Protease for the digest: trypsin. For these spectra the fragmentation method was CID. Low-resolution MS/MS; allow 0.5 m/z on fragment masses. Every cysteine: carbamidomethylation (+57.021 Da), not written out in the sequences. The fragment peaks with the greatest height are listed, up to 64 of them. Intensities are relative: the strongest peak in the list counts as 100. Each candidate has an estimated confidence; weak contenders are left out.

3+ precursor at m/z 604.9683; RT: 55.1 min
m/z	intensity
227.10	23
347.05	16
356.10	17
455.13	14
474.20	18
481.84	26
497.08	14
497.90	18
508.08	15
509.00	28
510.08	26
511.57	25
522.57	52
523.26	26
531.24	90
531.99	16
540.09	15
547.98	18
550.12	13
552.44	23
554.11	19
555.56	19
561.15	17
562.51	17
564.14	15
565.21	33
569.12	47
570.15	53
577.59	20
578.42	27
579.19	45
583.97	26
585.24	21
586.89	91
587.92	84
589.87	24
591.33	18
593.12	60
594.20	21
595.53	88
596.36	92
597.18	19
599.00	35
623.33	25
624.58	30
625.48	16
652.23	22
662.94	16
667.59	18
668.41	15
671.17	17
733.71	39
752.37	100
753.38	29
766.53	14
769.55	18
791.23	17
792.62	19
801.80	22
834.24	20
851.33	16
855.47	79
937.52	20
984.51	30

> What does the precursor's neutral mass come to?
Subtract 1.00728 from the m/z and multiply the result by 3: 1811.883 Da.

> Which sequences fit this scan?
RFNFPENGVELYAEK
Confidence: 99%

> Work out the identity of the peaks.
347.05 = y3, 623.33 = y5, 752.37 = y6, 851.33 = y7, 511.57 = y9^2, 624.58 = y11^2, 565.21 = b4, 791.23 = b6, 481.84 = b8^2, 531.24 = b9^2, 595.53 = b10^2, 652.23 = b11^2, 733.71 = b12^2, 769.55 = b13^2, 586.89 = b10-H2O^2, 599.00 = p-H2O^3, 753.38 = y6+i

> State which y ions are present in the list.
y3, y5, y6, y7, y9 and y11.

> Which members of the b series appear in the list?
b4, b6, b8, b9, b10, b11, b12 and b13.